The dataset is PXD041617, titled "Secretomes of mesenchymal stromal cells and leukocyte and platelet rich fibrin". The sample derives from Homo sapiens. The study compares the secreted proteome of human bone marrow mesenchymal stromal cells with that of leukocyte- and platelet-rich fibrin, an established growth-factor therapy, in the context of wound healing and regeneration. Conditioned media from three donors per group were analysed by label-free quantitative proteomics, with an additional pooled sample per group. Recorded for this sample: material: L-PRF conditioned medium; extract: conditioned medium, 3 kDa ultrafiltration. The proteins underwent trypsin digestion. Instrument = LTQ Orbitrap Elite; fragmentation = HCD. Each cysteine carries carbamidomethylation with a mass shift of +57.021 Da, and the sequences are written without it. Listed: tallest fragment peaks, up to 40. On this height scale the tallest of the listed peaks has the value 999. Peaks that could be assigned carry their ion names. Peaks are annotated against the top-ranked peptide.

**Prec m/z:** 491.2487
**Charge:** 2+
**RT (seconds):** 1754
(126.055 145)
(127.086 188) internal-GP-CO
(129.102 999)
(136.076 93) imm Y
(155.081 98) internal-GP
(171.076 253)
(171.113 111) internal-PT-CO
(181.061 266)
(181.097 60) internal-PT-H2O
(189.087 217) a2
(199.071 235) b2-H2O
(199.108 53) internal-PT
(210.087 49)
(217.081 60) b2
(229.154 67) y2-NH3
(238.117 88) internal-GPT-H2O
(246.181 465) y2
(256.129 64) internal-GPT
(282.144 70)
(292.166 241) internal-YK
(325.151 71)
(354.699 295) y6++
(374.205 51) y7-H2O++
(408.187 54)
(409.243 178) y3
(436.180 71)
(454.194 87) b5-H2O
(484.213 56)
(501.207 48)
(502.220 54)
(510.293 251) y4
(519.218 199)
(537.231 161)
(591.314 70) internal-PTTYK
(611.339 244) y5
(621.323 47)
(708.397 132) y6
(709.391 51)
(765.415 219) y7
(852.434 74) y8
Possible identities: {"ESGPTTYKV": "99%"}
Mods: none
Elemental formula: C43H68N10O16
Explained intensity: 58%
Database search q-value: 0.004
Observed mass: 980.483 Da
Termini: one end was not made by the enzyme